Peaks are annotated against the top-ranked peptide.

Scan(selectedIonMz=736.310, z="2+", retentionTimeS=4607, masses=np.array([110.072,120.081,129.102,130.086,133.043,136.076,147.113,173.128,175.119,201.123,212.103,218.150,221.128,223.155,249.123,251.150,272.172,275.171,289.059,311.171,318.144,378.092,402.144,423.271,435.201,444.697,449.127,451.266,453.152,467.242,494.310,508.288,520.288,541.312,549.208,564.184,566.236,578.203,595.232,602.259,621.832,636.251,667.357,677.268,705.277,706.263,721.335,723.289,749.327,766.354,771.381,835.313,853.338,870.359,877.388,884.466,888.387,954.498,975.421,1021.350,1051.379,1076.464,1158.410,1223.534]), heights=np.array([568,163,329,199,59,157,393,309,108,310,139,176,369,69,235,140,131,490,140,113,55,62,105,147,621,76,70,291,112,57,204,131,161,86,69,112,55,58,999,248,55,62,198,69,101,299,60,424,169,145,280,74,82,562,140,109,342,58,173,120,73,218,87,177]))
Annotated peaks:
ion	m/z
y1	147.113
y2	218.150
y3	275.171
y4	435.201
y5	595.232
y6	723.289
y7	870.359
y8	1021.350
y9	1158.410
y10(2+)	636.251
b2	201.123
b4	451.266
b5	602.259
b6	749.327
b7	877.388
y1-H2O	129.102
y1-NH3	130.086
y5-NH3	578.203
y6-NH3	706.263
y7-NH3	853.338
a2	173.128
a4	423.271
a6	721.335
int. LH-CO	223.155
int. LH	251.150
int. HC(+47.98)	289.059
int. C(+57.02)C(+57.02)G	378.092
int. LHC(+47.98)	402.144
int. QC(+57.02)C(+57.02)	449.127
int. LHC(+47.98)F	549.208
int. HC(+47.98)FQ	564.184
Imm-H	110.072
Imm-F	120.081
Imm-C(cam)	133.043
Plausible peptides:
1. SLLHC(+47.98)FQC(+57.02)C(+57.02)GAK: 0.90
Formula: C59H94N18O20S3
Monoisotopic mass: 1470.6054 Da
Bond coverage: 10 of 11
Species: Mus musculus

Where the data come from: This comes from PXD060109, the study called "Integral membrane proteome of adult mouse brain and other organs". Sample species: Mus musculus. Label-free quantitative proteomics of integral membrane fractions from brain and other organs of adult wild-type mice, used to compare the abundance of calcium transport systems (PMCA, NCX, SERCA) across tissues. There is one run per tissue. Conditions of this sample: genotype: wild type; material: kidney; extract: integral membrane fraction (carbonate-extracted); time: adult. The protease used was trypsin.